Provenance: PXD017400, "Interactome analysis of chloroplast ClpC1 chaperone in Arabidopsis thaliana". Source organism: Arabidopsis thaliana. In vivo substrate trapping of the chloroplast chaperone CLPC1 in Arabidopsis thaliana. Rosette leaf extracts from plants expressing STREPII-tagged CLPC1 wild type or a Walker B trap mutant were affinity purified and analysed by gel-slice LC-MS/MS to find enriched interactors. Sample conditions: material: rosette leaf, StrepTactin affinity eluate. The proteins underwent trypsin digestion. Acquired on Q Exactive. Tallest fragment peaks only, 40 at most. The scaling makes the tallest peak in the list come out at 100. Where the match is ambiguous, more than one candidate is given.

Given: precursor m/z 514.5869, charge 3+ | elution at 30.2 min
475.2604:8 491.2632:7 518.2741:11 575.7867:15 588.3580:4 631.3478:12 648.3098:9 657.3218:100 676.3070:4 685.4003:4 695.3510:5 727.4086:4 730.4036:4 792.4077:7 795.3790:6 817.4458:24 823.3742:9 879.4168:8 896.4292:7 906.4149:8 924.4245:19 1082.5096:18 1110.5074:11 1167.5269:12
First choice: DIYDRSPGFTWGK
Posterior probability: 99%
Elemental formula: C71H100N18O21
Mass error: +5.1 ppm
Share of listed intensity explained: 49%
Observed mass: 1540.739 Da
Peak annotations: [(491.26, "y4+"), (518.27, "y9++"), (575.79, "y10++"), (648.31, "y11-H2O++"), (657.32, "y11++"), (695.35, "y6+"), (792.41, "y7+")]